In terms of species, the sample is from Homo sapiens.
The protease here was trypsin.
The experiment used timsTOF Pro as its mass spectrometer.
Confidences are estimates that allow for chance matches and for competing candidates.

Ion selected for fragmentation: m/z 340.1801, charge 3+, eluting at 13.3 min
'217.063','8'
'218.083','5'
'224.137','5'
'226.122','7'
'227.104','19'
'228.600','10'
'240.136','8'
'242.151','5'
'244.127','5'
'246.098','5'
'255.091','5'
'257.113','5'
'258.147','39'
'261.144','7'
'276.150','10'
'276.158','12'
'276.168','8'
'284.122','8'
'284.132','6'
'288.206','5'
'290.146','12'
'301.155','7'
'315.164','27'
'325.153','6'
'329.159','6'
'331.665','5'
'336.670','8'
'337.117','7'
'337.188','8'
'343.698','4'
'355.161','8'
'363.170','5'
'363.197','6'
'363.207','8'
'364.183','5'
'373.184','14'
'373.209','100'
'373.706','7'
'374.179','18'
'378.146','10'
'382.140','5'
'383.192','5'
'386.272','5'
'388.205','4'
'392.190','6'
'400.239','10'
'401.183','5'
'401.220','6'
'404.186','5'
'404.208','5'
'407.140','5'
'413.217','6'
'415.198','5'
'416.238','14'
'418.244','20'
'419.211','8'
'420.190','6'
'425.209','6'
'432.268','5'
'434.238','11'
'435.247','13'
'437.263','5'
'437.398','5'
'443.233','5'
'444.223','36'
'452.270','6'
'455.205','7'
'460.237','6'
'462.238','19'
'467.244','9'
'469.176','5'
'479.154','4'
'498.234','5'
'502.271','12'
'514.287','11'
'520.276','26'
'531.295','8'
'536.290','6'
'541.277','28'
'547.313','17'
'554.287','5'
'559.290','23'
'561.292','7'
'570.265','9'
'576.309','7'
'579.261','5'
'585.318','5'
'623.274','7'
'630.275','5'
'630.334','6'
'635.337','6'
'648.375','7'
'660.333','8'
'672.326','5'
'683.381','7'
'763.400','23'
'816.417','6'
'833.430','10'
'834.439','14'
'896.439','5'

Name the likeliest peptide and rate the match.
SPADKFPEK
Probability correct: 99%

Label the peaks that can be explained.
* 276.158 = y_2
* 373.209 = y_3
* 520.276 = y_4
* 648.375 = y_5
* 763.400 = y_6
* 834.439 = y_7
* 258.147 = y_2-18
* 502.271 = y_4-18
* 462.238 = int(ADKF)
* 559.290 = int(PADKF)

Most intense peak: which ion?
Identity of m/z 373.209: y_3 - the last 3 residues (PEK), charge 1+.

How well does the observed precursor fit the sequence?
The calculated value is m/z 340.1783, and the resulting error is +5.3 ppm.

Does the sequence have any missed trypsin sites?
No cut occurred after K5, so the count is 1.